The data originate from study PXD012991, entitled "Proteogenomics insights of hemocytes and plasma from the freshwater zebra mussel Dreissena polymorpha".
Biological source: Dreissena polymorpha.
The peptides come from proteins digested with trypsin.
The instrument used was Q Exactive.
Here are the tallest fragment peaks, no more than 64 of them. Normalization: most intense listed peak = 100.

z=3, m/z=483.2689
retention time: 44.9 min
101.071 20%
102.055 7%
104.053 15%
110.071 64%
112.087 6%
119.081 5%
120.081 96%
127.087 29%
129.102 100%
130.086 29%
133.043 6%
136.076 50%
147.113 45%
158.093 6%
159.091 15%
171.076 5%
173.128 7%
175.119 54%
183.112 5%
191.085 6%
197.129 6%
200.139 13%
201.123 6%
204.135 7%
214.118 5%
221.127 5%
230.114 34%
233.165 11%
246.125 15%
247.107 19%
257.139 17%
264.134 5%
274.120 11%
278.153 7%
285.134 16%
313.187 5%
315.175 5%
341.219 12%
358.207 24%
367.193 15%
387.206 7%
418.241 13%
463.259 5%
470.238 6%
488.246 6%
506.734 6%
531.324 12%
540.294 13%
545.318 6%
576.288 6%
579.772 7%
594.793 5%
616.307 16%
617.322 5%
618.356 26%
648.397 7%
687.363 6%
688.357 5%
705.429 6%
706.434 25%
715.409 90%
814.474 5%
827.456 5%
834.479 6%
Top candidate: QYLTQVPSLKDR, probability 99%
PTMs: none
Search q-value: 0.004
Protein: Tubulin--tyrosine ligase-like protein 12 SET-like domain-containing protein (DPMN_042612, A0A9D4CZE8)
Residues: 111-122
Organism: Dreissena polymorpha
Measured neutral mass: 1446.785 Da
Peak identities:
175.119	y1
418.241	y3
531.324	y4
618.356	y5
715.409	y6
358.207	y6++
814.474	y7
158.093	y1-NH3
463.259	y8-NH3++
274.120	b2-H2O
387.206	b3-H2O
488.246	b4-H2O
616.307	b5-H2O
101.071	a1
264.134	a2
112.087	imm(R-NH3)
136.076	imm(Y)